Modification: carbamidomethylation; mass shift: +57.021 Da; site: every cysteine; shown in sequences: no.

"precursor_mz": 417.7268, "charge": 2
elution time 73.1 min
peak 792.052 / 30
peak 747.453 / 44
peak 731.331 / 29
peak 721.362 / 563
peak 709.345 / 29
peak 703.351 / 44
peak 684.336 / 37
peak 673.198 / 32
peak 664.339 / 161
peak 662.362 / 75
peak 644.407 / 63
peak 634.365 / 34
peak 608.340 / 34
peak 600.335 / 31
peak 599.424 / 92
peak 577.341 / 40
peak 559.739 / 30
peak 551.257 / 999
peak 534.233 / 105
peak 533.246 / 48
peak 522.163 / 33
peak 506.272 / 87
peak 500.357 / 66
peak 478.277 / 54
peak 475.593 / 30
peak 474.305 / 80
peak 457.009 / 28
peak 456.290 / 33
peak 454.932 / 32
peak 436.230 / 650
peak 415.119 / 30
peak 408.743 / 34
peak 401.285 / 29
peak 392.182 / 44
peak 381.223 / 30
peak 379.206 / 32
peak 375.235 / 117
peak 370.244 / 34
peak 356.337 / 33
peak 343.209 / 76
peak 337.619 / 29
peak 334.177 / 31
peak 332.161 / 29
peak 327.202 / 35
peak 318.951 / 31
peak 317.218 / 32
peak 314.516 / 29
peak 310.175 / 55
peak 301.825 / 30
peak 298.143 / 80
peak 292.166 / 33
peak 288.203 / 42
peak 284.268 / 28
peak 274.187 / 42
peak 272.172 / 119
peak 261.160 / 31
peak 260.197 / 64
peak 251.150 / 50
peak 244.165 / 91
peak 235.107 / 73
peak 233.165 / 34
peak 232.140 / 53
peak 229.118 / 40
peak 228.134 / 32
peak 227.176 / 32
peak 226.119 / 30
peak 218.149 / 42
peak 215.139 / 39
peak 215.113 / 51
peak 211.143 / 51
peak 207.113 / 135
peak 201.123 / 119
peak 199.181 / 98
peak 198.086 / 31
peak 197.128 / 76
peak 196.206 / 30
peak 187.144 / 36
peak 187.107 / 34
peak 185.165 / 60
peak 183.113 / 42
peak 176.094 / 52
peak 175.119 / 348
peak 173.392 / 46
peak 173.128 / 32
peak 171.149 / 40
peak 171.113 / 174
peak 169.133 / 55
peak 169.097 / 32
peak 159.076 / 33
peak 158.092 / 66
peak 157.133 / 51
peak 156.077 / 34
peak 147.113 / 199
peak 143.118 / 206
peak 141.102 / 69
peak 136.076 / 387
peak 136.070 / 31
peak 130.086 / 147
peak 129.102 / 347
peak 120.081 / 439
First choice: IGLDGFGR
Probability correct: 0.99
Competing matches: nothing close
PTMs: none | Molecular formula: C37H59N11O11 | Theoretical neutral mass: 833.4396 Da | Precursor mass error: -0.6 ppm | Measured neutral mass: 833.439 Da
Assignments: imm(F) at 120.081 | a2 at 143.118 | y1-NH3 at 158.092 | b2 at 171.113 | y1 at 175.119 | int(LD-CO) at 201.123 | y2-NH3 at 215.113 | int(LD) at 229.118 | y2 at 232.140 | y3 at 379.206 | y4 at 436.230 | y5-H2O at 533.246 | y5-NH3 at 534.233 | y5 at 551.257 | y6 at 664.339 | y7-H2O at 703.351 | y7 at 721.362

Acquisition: Conditions of this sample: organism: human gut microbiota; material: fecal microbes (stool). Proteins were subjected to digestion with trypsin. Peptides were fragmented with HCD and the spectra were recorded on Orbitrap Fusion.